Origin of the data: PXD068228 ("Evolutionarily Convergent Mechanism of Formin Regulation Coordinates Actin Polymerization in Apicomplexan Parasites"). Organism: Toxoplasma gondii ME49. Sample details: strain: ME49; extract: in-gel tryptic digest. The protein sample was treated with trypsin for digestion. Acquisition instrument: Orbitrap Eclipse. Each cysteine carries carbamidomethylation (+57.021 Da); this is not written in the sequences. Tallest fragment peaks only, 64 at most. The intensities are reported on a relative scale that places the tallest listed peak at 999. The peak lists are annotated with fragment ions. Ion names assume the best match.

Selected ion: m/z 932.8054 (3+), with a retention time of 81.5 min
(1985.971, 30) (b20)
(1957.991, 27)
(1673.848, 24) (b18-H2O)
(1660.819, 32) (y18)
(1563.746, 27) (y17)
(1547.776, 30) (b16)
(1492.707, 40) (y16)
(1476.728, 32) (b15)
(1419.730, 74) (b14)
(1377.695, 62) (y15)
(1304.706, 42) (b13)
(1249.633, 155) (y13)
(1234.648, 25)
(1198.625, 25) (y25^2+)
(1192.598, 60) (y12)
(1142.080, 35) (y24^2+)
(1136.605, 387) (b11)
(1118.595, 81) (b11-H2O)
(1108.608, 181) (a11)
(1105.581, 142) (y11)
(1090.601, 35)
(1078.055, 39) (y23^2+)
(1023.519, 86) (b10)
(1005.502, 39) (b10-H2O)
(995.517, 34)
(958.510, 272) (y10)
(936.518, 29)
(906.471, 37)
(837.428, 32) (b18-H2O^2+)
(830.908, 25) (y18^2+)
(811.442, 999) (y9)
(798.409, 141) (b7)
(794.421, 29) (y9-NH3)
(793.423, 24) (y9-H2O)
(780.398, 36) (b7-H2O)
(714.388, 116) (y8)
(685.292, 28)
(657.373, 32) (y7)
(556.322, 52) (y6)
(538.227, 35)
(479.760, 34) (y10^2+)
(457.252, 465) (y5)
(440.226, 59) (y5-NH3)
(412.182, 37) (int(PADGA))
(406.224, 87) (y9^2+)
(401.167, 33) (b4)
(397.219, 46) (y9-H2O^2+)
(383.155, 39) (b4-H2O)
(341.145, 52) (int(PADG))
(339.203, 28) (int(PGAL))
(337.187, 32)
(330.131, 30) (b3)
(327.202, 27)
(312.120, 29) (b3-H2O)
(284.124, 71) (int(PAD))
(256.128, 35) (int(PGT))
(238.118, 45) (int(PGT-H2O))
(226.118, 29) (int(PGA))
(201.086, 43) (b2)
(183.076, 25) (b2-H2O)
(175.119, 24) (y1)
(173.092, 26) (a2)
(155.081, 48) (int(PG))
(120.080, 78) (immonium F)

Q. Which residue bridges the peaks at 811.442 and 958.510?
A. The spacing of 147.068 matches phenylalanine (F), whose residue mass is 147.068.

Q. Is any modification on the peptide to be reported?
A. No, none to report.

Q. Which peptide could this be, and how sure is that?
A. EAEALQRPGALPADGAGSFFPGTVPGAGR
Estimated probability: 99%

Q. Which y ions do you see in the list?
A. y1, y5, y6, y7, y8, y9, y10, y11, y12, y13, y15, y16, y17, y18, y23, y24 and y25.

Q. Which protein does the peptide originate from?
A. Helicase associated domain (Ha2) protein (TGME49_318440, A0A125YMN8), residues 2182 to 2210.